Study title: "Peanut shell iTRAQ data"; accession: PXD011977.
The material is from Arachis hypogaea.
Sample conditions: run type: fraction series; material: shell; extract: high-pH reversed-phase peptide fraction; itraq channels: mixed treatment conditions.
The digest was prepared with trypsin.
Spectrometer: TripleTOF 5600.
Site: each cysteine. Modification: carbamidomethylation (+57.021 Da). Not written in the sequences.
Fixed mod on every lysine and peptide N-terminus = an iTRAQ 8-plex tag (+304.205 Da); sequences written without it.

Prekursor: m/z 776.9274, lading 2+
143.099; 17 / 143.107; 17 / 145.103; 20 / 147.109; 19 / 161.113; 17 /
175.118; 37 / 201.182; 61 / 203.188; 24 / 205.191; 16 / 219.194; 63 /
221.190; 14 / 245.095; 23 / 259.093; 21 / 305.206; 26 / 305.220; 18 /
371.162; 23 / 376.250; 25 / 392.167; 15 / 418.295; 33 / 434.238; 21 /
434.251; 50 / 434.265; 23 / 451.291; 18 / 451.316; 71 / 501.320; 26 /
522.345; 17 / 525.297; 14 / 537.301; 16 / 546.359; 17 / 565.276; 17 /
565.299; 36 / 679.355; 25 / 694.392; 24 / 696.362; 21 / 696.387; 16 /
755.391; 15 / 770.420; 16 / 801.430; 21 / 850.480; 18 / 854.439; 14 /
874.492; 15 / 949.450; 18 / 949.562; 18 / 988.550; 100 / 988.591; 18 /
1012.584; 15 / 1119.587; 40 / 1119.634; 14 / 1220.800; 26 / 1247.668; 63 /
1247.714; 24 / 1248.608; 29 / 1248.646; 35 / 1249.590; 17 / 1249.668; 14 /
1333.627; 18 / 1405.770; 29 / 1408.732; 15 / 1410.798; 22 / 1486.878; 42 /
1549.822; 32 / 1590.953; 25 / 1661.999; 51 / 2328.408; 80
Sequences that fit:
  EMPIVGGSGVFR (90%)
Modified residues: only the fixed ones
Formula: C62[13C]7H113N18[15N]O19S
Matched intensity: 18%
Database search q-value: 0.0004
Order not fixed by the main ion series: P3-V5, S8-F11
Ions assigned: y1 +R at 175.118, y7 at 679.355, y11 at 1119.587, b1 +E at 434.251, b2 +M at 565.299, b5 +PIV at 874.492, b7 +GG at 988.550, a2 at 537.301